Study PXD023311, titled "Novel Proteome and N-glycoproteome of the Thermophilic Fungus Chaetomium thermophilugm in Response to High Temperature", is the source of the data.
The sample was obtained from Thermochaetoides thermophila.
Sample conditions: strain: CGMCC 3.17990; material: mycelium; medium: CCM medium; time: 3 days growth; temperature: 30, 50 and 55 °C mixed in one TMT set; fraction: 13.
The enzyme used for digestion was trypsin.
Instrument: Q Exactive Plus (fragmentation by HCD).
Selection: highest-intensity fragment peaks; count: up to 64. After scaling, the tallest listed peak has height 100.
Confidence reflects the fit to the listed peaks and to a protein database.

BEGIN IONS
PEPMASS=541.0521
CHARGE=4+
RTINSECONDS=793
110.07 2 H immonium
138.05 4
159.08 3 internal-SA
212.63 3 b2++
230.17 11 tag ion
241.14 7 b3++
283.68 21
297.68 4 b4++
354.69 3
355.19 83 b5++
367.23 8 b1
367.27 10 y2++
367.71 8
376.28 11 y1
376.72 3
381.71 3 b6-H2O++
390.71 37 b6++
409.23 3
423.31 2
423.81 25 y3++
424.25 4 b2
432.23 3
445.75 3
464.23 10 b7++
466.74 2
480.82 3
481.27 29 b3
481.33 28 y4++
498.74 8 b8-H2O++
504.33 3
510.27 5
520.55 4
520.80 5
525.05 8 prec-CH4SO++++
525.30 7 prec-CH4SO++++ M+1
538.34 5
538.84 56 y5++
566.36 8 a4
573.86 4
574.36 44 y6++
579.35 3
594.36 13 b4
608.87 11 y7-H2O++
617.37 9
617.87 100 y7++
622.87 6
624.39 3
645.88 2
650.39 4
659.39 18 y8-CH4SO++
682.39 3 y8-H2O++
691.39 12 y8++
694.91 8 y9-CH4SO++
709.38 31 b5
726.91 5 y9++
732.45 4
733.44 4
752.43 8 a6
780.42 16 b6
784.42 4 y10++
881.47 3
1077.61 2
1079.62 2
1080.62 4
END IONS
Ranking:
1. (tmt)-HGGIDAM(ox)SADDLK(tmt)K(tmt) | 99%
Modified residues: a TMT 6/10/11-plex tag on the N-terminus, oxidation on M7, a TMT 6/10/11-plex tag on K13 and a TMT 6/10/11-plex tag on K14
Calculated mass: 2160.1817 Da
Precursor mass error: -1.1 ppm
Explained intensity: 83%
Bonds covered: 13 of 13
From protein: Ribosomal protein (CTHT_0023560, G0S4Z9)
Residues whose order the peaks leave open: none